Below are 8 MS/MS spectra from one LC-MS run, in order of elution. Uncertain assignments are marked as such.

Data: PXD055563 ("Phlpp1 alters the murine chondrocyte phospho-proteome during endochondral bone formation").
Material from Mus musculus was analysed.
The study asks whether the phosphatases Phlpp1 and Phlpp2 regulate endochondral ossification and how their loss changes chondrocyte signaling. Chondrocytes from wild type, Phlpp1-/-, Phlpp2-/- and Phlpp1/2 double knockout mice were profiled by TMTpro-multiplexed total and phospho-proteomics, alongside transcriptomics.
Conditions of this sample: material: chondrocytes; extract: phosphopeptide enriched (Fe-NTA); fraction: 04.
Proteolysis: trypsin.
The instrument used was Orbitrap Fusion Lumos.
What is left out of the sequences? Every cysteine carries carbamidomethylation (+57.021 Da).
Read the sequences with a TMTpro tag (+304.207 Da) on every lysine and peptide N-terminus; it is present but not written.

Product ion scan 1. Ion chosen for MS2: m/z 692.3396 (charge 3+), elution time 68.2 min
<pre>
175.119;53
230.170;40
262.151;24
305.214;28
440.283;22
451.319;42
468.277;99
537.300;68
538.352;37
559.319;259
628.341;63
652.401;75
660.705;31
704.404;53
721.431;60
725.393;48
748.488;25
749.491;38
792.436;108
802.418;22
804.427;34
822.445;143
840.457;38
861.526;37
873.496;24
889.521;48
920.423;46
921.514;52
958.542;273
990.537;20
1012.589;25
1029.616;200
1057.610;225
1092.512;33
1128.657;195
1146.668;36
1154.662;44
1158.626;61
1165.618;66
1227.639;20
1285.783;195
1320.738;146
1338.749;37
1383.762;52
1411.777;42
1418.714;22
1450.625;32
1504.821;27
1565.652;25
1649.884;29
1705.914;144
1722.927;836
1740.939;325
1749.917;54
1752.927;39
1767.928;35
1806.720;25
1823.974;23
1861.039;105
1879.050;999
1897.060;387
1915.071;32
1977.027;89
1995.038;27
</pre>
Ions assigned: 175.119 = y1 +R, 262.151 = y2 +S, 559.319 = y5 +PSL, 920.423 = y8 +PPS[+79.9663], 468.277 = b1 +Y, 721.431 = b3 +PR, 889.521 = b5 +PA, 628.341 = y6-H3PO4, 725.393 = y7-H3PO4, 822.445 = y8-H3PO4, 921.514 = y9-H3PO4, 704.404 = b3-NH3, 958.542 = b6-H3PO4, 1057.610 = b7-H3PO4, 1154.662 = b8-H3PO4, 1418.714 = b10-H3PO4, 440.283 = a1, 861.526 = a5, 305.214 = tag ion
Peptide: YPRPAS[+79.9663]VPPS[+79.9663]PSLSR
Probability: 98%
Mods: phosphorylation on S6 and phosphorylation on S10; Monoisotopic mass: 2073.9974 Da; Precursor mass error: -0.2 ppm

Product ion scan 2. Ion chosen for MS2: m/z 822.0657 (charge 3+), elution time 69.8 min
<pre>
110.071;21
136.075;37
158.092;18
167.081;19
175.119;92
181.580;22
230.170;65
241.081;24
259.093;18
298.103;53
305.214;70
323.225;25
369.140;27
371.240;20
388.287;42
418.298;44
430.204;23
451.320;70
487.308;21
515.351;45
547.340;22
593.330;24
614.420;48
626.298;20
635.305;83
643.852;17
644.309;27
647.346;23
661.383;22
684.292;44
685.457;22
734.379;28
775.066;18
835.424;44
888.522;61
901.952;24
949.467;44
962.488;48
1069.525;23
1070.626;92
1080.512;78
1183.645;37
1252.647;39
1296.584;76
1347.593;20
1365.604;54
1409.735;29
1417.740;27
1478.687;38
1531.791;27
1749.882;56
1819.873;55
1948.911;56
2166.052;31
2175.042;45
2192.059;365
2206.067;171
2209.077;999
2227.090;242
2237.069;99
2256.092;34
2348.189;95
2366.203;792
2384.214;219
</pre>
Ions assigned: 175.119 = y1 +R, 647.346 = y6, 734.379 = y7 +S, 835.424 = y8 +T, 949.467 = y9 +N, 1080.512 = y10 +M, 1296.584 = y12 +SE, 418.298 = b1 +L, 547.340 = b2 +E, 661.383 = b3 +N, 888.522 = b5 +AR, 158.092 = y1-NH3, 430.204 = y4-NH3, 1365.604 = y13-H3PO4, 1478.687 = y14-H3PO4, 1819.873 = y17-H3PO4, 1948.911 = y18-H3PO4, 1070.626 = b7-H3PO4, 643.852 = b9-H3PO4++, 1417.740 = b10-H3PO4, 1531.791 = b11-H3PO4, 305.214 = tag ion
Peptide: LENARLS[+79.9663]SEMNTSTVNSAR
Probability: 95%
Mods: phosphorylation on S7; Monoisotopic mass: 2463.1750 Da; Precursor mass error: +0.1 ppm; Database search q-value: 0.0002

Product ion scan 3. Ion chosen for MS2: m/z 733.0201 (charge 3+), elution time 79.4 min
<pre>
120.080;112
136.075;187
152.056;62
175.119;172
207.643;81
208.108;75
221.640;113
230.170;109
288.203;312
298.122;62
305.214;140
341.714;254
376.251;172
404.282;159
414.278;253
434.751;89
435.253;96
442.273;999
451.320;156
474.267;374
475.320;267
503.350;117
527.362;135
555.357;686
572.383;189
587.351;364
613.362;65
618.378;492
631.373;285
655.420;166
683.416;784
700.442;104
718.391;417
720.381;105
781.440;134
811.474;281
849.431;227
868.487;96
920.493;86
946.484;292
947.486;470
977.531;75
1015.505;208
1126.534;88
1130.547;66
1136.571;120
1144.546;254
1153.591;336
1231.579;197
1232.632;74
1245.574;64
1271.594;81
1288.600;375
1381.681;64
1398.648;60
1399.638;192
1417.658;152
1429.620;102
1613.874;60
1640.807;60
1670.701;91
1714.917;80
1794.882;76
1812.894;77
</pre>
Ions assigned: 175.119 = y1 +R, 288.203 = y2 +L, 474.267 = y4 +GE, 587.351 = y5 +I, 718.391 = y6 +M, 849.431 = y7 +M, 946.484 = y8 +P, 442.273 = b1 +H, 221.640 = b1++, 555.357 = b2 +L, 683.416 = b3 +Q, 811.474 = b4 +Q, 868.487 = b5 +G, 434.751 = b5++, 1015.505 = y9-H3PO4, 1144.546 = y10-H3PO4, 1231.579 = y11-H3PO4, 1288.600 = y12-H3PO4, 1153.591 = b8-H3PO4, 1381.681 = b10-H3PO4, 414.278 = a1, 527.362 = a2, 655.420 = a3, 305.214 = tag ion, 435.253 = b5++ 13C
Peptide: HLQQGSES[+79.9663]PMMIGELR
Probability: 98%
Mods: phosphorylation on S8; Monoisotopic mass: 2196.0393 Da; Precursor mass error: -0.4 ppm

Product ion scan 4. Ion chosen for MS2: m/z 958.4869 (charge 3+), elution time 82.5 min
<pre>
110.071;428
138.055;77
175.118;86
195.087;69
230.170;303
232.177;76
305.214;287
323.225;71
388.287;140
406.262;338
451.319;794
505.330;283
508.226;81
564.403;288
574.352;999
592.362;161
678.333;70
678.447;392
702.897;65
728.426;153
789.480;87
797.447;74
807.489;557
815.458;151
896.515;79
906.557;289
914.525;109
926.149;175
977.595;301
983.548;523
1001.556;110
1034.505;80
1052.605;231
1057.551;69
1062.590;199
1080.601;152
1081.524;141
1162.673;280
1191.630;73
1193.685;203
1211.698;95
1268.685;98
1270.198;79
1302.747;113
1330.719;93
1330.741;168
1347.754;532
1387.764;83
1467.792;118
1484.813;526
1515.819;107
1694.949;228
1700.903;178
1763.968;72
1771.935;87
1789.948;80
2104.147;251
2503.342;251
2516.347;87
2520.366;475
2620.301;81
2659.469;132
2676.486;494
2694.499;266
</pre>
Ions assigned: 451.319 = y1 +K, 564.403 = y2 +L, 678.447 = y3 +N, 807.489 = y4 +E, 906.557 = y5 +V, 977.595 = y6 +A, 1162.673 = y8 +GQ, 1347.754 = y10 +GQ, 1484.813 = y11 +H, 1694.949 = y13 +PI, 406.262 = b1 +T, 505.330 = b2 +V, 789.480 = y4-H2O, 1330.719 = y10-NH3, 1467.792 = y11-NH3, 1763.968 = y14-H3PO4, 2104.147 = y18-H3PO4, 574.352 = b3-H3PO4, 728.426 = b5-H3PO4, 815.458 = b6-H3PO4, 914.525 = b7-H3PO4, 1081.524 = b8-H3PO4, 195.087 = int HG, 110.071 = immonium H, 305.214 = tag ion
Peptide: TVS[+79.9663]PGSVS[+79.9663]PIHGQGQAVENLK
Probability: 55%
Competing matches: TVSPGS[+79.9663]VS[+79.9663]PIHGQGQAVENLK (prob. 40%)
These differ only in where the modification sits.

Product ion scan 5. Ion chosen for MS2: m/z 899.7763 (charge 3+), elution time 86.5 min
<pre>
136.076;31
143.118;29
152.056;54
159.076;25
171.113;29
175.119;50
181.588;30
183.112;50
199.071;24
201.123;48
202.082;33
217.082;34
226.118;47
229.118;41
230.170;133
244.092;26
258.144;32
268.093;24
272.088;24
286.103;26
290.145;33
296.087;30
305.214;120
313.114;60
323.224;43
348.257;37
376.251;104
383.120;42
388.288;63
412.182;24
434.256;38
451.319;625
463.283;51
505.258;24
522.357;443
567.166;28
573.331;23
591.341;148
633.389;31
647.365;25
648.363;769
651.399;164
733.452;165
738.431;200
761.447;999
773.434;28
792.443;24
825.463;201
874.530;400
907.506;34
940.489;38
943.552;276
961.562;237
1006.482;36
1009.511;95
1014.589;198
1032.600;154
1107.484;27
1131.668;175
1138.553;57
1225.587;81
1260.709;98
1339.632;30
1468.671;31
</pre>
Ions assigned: 451.319 = y1 +K, 522.357 = y2 +A, 651.399 = y3 +E, 738.431 = y4 +S, 825.463 = y5 +S, 940.489 = y6 +D, 1107.484 = y7 +S[+79.9663], 376.251 = b1 +A, 463.283 = b2 +S, 591.341 = b3 +Q, 648.363 = b4 +G, 761.447 = b5 +L, 874.530 = b6 +I, 961.562 = b7 +S, 1032.600 = b8 +A, 1131.668 = b9 +V, 1260.709 = b10 +E, 633.389 = y3-H2O, 1009.511 = y7-H3PO4, 505.258 = y7-H3PO4++, 1138.553 = y8-H3PO4, 1225.587 = y9-H3PO4, 1339.632 = y10-H3PO4, 1468.671 = y11-H3PO4, 573.331 = b3-H2O, 943.552 = b7-H2O, 1014.589 = b8-H2O, 348.257 = a1, 733.452 = a5, 143.118 = int GL-CO, 159.076 = int SA, 171.113 = int GL, 183.112 = int IS-H2O, 199.071 = int SE-H2O, 201.123 = int IS, 202.082 = int NS, 217.082 = int SE, 229.118 = int VE, 244.092 = int EN, 258.144 = int SAV, 305.214 = tag ion
Peptide: ASQGLISAVENSES[+79.9663]DSSEAK
Probability: 98%
Mods: phosphorylation on S14; Monoisotopic mass: 2696.3039 Da; Precursor mass error: +1.2 ppm; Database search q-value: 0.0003

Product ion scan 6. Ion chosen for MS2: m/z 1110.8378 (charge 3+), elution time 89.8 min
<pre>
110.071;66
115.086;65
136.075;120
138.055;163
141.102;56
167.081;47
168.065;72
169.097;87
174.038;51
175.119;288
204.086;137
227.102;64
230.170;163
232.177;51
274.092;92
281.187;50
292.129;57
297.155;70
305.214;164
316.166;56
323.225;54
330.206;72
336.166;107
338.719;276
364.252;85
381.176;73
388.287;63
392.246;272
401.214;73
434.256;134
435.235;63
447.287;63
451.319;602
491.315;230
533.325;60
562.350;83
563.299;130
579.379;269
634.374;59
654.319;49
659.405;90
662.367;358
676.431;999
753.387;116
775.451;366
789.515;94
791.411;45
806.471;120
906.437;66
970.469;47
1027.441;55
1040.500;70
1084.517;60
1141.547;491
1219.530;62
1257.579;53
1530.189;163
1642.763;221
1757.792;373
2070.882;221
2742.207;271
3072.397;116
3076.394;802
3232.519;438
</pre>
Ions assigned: 175.119 = y1 +R, 753.387 = y6, 1040.500 = y9 +ASE, 1141.547 = y10 +T, 1642.763 = y14, 1757.792 = y15 +D, 392.246 = b1 +S, 491.315 = b2 +V, 659.405 = b4 +PA, 806.471 = b5 +F, 2070.882 = y18-H3PO4, 2742.207 = y24-H3PO4, 364.252 = a1, 316.166 = int PAF, 136.075 = immonium Y, 305.214 = tag ion
Peptide: SVPAFLQDES[+79.9663]DDRETDTASESSYQLR
Probability: 90%
Mods: phosphorylation on S10; Monoisotopic mass: 3329.4897 Da; Precursor mass error: +0.5 ppm; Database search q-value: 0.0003

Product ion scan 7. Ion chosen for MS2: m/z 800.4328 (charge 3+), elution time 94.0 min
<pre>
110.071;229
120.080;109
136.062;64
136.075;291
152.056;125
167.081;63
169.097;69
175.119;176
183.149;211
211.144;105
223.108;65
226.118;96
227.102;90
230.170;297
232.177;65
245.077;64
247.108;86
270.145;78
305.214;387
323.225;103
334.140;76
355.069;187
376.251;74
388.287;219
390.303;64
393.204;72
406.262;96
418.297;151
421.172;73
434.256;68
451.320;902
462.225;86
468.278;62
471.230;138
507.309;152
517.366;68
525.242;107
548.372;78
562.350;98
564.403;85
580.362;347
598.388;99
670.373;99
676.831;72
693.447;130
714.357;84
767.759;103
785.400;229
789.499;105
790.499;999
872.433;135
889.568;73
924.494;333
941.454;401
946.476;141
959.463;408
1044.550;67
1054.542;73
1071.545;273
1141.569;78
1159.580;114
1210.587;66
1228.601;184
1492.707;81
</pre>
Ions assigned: 451.320 = y1 +K, 580.362 = y2 +E, 693.447 = y3 +L, 790.499 = y4 +P, 889.568 = y5 +V, 406.262 = b1 +T, 507.309 = b2 +T, 670.373 = b3 +Y, 785.400 = b4 +D, 872.433 = b5 +S, 959.463 = b6 +S, 1159.580 = b8 +LS, 562.350 = y2-H2O, 941.454 = b6-H2O, 1054.542 = b7-H2O, 1141.569 = b8-H2O, 1228.601 = b9-H2O, 1492.707 = b11-H2O, 183.149 = int PL-CO, 211.144 = int PL, 136.075 = immonium Y, 305.214 = tag ion
Peptide: TTYDSSLSSYTVPLEK
Probability: 99%
Mods: only the fixed ones; Monoisotopic mass: 2398.2765 Da; Precursor mass error: +0.0 ppm; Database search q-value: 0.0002

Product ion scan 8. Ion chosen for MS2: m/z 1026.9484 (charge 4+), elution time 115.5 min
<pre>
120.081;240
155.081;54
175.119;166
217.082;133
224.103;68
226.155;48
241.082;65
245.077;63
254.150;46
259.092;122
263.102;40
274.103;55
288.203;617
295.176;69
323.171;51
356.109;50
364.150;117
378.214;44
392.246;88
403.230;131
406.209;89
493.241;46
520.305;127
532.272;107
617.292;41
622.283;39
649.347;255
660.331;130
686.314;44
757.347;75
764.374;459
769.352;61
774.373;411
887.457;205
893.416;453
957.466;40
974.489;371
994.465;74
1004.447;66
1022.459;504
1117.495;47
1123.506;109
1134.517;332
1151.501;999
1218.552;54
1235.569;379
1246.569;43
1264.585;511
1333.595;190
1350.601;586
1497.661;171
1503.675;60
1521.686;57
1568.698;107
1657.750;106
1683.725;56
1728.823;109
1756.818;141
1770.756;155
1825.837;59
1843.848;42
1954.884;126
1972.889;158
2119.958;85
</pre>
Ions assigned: 175.119 = y1 +R, 288.203 = y2 +L, 403.230 = y3 +D, 532.272 = y4 +E, 660.331 = y5 +Q, 774.373 = y6 +N, 887.457 = y7 +L, 974.489 = y8 +S, 1134.517 = y9 +C, 1235.569 = y10 +T, 1350.601 = y11 +D, 1497.661 = y12 +F, 1568.698 = y13 +A, 1683.725 = y14 +D, 1770.756 = y15 +S, 392.246 = b1 +S, 520.305 = b2 +Q, 649.347 = b3 +E, 764.374 = b4 +D, 893.416 = b5 +E, 1022.459 = b6 +E, 1151.501 = b7 +E, 1264.585 = b8 +I, 757.347 = y6-NH3, 957.466 = y8-NH3, 1117.495 = y9-NH3, 1218.552 = y10-NH3, 1004.447 = b6-H2O, 1246.569 = b8-H2O, 1333.595 = b9-H2O, 1521.686 = b11-H3PO4, 994.465 = a6, 1123.506 = a7, 155.081 = int PG, 217.082 = int SE, 241.082 = int EE-H2O, 245.077 = int ED, 254.150 = int PGV, 259.092 = int EE, 263.102 = int FD, 274.103 = int SDA, 364.150 = int SEF, 617.292 = int PGVSEF, 120.081 = immonium F
Peptide: SQEDEEEISTS[+79.9663]PGVSEFVSDAFDTCSLNQEDLR
Probability: 70%
Competing matches: SQEDEEEIS[+79.9663]TSPGVSEFVSDAFDTCSLNQEDLR (prob. 10%); SQEDEEEISTSPGVS[+79.9663]EFVSDAFDTCSLNQEDLR (prob. 10%); SQEDEEEIST[+79.9663]SPGVSEFVSDAFDTCSLNQEDLR (prob. 5%)
These differ only in where the modification sits.